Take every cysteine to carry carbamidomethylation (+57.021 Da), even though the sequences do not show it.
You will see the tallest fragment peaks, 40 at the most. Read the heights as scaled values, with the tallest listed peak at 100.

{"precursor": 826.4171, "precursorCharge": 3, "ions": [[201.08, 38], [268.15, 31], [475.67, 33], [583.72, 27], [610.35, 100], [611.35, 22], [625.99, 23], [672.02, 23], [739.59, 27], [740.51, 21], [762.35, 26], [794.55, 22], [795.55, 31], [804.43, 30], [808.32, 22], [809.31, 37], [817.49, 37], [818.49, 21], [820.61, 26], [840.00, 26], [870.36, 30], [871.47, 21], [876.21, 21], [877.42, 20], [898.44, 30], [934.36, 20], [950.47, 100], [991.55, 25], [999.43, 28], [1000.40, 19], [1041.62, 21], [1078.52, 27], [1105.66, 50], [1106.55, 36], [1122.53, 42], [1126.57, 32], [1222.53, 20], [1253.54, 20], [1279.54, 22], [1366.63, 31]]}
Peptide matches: unidentified
Neutral mass: 2476.229 Da

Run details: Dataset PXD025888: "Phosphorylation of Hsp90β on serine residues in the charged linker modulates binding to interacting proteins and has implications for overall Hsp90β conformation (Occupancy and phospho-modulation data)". Sample from Homo sapiens. Recorded on Orbitrap Fusion. Fragment tolerance: 0.5 m/z.